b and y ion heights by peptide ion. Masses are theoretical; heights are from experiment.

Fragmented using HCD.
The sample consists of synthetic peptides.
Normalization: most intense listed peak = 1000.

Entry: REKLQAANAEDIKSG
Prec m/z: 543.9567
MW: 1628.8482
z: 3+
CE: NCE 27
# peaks
163.071 ... 110 "y2",
286.151 ... 20 "b2",
291.166 ... 160 "y3",
328.198 ... 10 "b5^2",
363.716 ... 70 "b6^2",
399.235 ... 120 "b7^2",
404.250 ... 170 "y4",
414.246 ... 20 "b3",
456.257 ... 60 "b8^2",
491.775 ... 60 "b9^2",
519.277 ... 200 "y5",
527.330 ... 20 "b4",
556.296 ... 70 "b10^2",
613.810 ... 1000 "b11^2",
648.320 ... 80 "y6",
655.389 ... 40 "b5",
670.352 ... 220 "b12^2",
719.357 ... 70 "y7",
726.426 ... 30 "b6",
734.399 ... 50 "b13^2",
797.463 ... 30 "b7",
833.400 ... 80 "y8",
904.437 ... 30 "y9",
975.474 ... 20 "y10",
1226.612 ... 30 "b11"
//

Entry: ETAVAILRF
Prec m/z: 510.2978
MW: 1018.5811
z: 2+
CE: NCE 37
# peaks
166.086 ... 10 "y1",
231.098 ... 60 "b2",
302.135 ... 80 "b3",
322.187 ... 70 "y2",
435.271 ... 190 "y3",
548.355 ... 320 "y4",
619.393 ... 1000 "y5",
718.461 ... 270 "y6",
789.498 ... 270 "y7",
890.546 ... 20 "y8"
//

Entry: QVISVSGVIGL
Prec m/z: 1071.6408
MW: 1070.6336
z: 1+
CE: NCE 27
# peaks
228.134 ... 540 "b2",
341.218 ... 524 "b3",
527.319 ... 413 "b5",
614.351 ... 302 "b6",
671.372 ... 540 "b7",
770.441 ... 1000 "b8",
883.525 ... 413 "b9"
//

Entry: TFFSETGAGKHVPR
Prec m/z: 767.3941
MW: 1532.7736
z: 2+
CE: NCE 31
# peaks
175.119 ... 340 "y1",
249.123 ... 760 "b2",
272.172 ... 970 "y2",
371.240 ... 260 "y3",
396.192 ... 170 "b3",
411.241 ... 60 "y8^2",
461.764 ... 270 "y9^2",
483.224 ... 100 "b4",
508.299 ... 470 "y4",
569.802 ... 460 "y11^2",
636.394 ... 90 "y5",
643.336 ... 1000 "y12^2",
693.415 ... 350 "y6",
716.870 ... 150 "y13^2",
764.453 ... 220 "y7",
821.474 ... 800 "y8",
922.522 ... 980 "y9",
1051.564 ... 400 "y10",
1138.596 ... 940 "y11",
1262.616 ... 310 "b12",
1285.665 ... 460 "y12"
//

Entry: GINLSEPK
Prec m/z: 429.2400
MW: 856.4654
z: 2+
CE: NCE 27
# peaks
147.113 ... 30 "y1",
171.113 ... 300 "b2",
244.166 ... 730 "y2",
285.156 ... 230 "b3",
344.187 ... 20 "y6^2",
373.208 ... 40 "y3",
398.240 ... 20 "b4",
460.240 ... 420 "y4",
573.324 ... 240 "y5",
687.367 ... 1000 "y6"
//

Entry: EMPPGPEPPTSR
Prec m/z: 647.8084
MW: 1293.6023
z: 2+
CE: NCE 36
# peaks
175.119 ... 50 "y1",
261.090 ... 60 "b2",
392.203 ... 130 "y7^2",
420.714 ... 30 "y8^2",
460.251 ... 40 "y4",
469.241 ... 400 "y9^2",
517.767 ... 1000 "y10^2",
557.304 ... 590 "y5",
686.347 ... 30 "y6",
783.400 ... 130 "y7",
840.421 ... 250 "y8",
937.474 ... 400 "y9",
1034.526 ... 70 "y10"
//

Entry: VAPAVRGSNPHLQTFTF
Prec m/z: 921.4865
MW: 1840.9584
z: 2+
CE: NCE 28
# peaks
171.113 ... 80 "b2",
267.134 ... 150 "y2",
339.203 ... 40 "b4",
414.202 ... 50 "y3",
438.271 ... 40 "b5",
475.264 ... 60 "b10^2",
543.794 ... 460 "b11^2",
594.372 ... 80 "b6",
600.336 ... 420 "b12^2",
643.309 ... 150 "y5",
651.394 ... 40 "b7",
664.365 ... 1000 "b13^2",
714.889 ... 450 "b14^2",
738.426 ... 110 "b8",
756.393 ... 40 "y6",
788.423 ... 460 "b15^2",
836.434 ... 550 "y15^2",
838.947 ... 420 "b16^2",
852.469 ... 630 "b9",
871.952 ... 140 "y16^2",
893.452 ... 90 "y7",
949.521 ... 60 "b10",
990.504 ... 260 "y8",
1086.580 ... 380 "b11",
1199.664 ... 420 "b12",
1327.723 ... 80 "b13"
//